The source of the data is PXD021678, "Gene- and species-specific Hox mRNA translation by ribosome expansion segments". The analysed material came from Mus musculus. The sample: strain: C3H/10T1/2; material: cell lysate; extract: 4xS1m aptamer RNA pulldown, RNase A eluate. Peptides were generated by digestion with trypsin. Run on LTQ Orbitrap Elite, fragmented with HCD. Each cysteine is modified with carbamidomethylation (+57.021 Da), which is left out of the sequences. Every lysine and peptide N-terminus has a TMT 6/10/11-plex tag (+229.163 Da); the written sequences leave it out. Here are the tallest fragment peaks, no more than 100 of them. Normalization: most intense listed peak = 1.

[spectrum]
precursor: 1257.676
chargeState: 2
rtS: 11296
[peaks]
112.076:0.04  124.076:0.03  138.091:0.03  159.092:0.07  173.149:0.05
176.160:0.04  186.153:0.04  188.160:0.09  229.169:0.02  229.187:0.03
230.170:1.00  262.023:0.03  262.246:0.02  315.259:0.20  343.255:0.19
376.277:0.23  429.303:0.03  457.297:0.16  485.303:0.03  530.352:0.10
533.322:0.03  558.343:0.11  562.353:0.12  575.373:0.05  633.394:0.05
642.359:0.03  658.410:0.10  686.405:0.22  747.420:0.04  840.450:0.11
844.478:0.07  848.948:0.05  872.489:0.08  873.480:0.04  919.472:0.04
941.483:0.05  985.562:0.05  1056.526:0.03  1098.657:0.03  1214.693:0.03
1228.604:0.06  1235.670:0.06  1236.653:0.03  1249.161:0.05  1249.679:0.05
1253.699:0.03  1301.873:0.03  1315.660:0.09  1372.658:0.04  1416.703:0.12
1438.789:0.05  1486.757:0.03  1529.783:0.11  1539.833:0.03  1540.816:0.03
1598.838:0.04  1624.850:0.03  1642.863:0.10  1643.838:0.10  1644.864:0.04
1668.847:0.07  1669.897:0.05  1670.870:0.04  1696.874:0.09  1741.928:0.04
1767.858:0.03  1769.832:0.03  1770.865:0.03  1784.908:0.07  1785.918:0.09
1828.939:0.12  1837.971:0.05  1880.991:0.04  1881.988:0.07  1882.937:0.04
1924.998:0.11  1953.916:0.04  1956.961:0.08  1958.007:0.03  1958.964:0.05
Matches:
1) INTQWLLTSGTTEANAWK, carrying a sodium ion in place of a proton (+21.982 Da) at an undetermined site - fairly high, 90%
Protein: Streptavidin (P22629); Neutral mass: 2513.337 Da
Explained peaks:
imm W 159.092
whole tag 230.170
a1 315.259
b1 343.255
y1 376.277
a2 429.303
b2 457.297
a3 530.352
b3 558.343
y2 562.353
y3 633.394
a4 658.410
b4 686.405
y4 747.420
b5 872.489
b6 985.562
b7 1098.657
y9 1228.604
precursor-17^2 1249.161
y10 1315.660
y11 1416.703
y12 1529.783
y13-18 1624.850
y13 1642.863
b13 1696.874
y14 1828.939
b15 1881.988
y15 1956.961